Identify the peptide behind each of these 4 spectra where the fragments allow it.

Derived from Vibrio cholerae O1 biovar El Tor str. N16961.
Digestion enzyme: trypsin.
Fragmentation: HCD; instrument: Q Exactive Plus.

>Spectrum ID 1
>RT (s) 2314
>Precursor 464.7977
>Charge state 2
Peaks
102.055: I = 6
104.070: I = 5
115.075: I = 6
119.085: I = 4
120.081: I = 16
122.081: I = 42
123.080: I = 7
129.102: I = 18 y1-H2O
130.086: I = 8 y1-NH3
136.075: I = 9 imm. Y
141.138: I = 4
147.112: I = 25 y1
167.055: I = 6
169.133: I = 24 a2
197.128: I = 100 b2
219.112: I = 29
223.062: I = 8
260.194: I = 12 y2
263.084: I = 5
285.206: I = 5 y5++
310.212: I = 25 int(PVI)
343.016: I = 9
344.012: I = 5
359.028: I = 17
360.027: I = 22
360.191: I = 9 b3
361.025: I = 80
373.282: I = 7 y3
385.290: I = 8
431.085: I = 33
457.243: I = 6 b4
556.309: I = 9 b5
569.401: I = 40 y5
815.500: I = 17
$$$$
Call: [Delta:H(2)C(2)]-IGYPVIIK
Confidence: weak, 60%

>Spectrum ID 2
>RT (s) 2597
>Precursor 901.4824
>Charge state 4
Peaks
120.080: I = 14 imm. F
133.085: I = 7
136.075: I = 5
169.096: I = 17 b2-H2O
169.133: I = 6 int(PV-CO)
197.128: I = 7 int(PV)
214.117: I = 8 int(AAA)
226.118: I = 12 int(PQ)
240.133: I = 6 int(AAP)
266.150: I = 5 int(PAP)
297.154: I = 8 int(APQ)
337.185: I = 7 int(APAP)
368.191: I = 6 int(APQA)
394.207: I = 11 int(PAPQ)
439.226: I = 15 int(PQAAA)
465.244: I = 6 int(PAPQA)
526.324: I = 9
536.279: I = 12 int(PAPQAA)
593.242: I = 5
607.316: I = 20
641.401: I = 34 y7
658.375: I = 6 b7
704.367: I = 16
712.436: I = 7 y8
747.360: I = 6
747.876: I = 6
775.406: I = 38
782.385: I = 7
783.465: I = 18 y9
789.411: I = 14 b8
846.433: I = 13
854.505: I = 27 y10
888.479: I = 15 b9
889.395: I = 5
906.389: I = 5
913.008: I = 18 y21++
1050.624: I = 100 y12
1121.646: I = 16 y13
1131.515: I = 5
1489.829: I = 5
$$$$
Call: VSTGSLIMVFEAEGAAAAAPAPAPQAAAPVAAAPAAAALK as its M+2 isotope
Confidence: strong, 85%
Other contenders: VSTGSLIMVFEAEGAAAAAPAPAPQ[Deamidated]AAAPVAAAPAAAALK as its M+1 isotope - very weak, 5%
The extra dalton could be deamidation or an isotope peak.
Modified residues: none
Calculated mass: 3599.9022 Da
Order taken from the database: V1-I7, F10-A19, P20-A27, P29-V30, P34-K40

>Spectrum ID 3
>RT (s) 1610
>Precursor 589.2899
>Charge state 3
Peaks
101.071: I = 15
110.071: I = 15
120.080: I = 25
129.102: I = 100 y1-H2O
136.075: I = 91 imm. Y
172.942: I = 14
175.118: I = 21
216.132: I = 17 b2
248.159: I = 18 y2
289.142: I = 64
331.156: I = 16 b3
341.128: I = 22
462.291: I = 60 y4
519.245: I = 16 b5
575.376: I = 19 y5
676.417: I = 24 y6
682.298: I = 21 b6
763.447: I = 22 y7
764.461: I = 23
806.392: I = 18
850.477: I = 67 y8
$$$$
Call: SKDSTYSM[Oxidation]SSTLTLTK
Confidence: very strong, 99%
Modified residues: oxidation on M8
Calculated mass: 1764.8451 Da
Order taken from the database: S1-K2, S4-T5, S7-M8, T13-L14, T15-K16

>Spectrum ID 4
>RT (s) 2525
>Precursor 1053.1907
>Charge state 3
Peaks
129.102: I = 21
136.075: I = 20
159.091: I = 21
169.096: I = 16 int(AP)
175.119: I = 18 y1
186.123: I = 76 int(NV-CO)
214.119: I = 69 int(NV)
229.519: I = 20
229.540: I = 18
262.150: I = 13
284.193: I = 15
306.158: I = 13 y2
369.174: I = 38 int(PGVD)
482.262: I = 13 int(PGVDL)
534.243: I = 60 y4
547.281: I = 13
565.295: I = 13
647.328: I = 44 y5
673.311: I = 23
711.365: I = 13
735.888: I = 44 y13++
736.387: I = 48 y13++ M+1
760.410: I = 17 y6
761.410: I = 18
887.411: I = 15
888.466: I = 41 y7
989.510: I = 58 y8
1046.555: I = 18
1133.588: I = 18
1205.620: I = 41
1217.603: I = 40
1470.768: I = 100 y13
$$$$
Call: LRNVSTGDVNVEM[Oxidation]NAAPGVDLTQLLNNMR
Confidence: strong, 90%
Modified residues: oxidation on M13
Calculated mass: 3156.5656 Da
Order taken from the database: L1-A16, P17-L21